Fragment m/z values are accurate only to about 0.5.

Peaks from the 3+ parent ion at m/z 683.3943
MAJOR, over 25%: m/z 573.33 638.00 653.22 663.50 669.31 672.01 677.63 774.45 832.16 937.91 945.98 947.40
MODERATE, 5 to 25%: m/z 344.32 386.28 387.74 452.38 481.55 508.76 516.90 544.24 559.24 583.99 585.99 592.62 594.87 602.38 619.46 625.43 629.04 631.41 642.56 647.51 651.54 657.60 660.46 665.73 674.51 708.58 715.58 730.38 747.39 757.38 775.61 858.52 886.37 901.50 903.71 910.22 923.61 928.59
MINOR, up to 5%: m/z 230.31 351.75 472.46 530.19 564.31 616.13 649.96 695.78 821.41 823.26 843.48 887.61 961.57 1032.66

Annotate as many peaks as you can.
619.46 y3; 747.39 y4; 961.57 y6; 1032.66 y7; 516.90 y7 2+; 573.33 y8 2+; 638.00 y9 2+; 832.16 y12 2+; 386.28 b1; 774.45 b4; 387.74 b4 2+; 452.38 b5 2+; 508.76 b6 2+; 544.24 b7 2+; 594.87 b8 2+; 651.54 b9 2+; 715.58 b10 2+; 937.91 b12 2+; 625.43 b12 3+; 602.38 y3-NH3; 730.38 y4-NH3; 843.48 y5-NH3; 629.04 y9-H2O 2+; 757.38 b4-NH3; 886.37 b5-NH3; 585.99 b8-H2O 2+; 928.59 b12-H2O 2+; 631.41 a3; 677.63 p-H2O 3+

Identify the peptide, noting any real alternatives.
1. [TMT6plex]-RLC[Carbamidomethyl]DEIATIQSK[TMT6plex]R | 99%

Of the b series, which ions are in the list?
b1, b4, b5, b6, b7, b8, b9, b10 and b12.